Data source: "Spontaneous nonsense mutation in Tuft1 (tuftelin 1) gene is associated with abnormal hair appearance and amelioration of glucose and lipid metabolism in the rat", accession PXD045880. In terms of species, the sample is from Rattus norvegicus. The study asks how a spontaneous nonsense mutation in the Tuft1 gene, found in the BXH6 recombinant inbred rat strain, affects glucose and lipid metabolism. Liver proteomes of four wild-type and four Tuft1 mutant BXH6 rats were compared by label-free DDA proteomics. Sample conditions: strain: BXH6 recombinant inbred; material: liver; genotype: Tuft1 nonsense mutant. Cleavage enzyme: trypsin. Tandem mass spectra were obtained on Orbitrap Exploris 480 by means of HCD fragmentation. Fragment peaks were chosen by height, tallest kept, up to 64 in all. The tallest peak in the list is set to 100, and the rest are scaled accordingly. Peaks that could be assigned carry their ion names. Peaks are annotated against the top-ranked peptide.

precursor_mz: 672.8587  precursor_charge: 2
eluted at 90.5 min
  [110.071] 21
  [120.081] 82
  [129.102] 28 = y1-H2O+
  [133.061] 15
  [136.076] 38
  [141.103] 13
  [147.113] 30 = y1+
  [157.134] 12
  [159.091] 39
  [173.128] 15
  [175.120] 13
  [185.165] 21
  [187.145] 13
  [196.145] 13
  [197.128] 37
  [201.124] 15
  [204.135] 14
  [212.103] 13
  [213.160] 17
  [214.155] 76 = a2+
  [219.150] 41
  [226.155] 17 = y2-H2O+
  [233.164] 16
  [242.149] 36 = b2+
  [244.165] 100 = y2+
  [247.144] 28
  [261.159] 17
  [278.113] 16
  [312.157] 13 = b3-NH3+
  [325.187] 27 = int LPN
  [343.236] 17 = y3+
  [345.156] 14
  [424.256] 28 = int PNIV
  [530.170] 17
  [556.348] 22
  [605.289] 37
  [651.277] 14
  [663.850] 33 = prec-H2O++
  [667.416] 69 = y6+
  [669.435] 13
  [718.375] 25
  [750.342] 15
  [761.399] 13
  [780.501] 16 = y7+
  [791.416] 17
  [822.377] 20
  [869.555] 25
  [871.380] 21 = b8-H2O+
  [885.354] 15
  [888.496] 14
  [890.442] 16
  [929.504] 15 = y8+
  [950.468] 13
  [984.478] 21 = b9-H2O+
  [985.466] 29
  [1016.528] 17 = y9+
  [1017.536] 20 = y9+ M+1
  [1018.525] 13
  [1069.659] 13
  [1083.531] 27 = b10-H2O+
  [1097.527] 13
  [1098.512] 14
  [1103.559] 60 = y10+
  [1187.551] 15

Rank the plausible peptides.
QLSSC[Methylthio]LPNIVPK
Estimated confidence: almost certain, 99%

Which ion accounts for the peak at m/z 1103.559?
The ion y10+ accounts for m/z 1103.559: the last 10 residues (SSCLPNIVPK), charge 1+.

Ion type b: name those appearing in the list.
b2.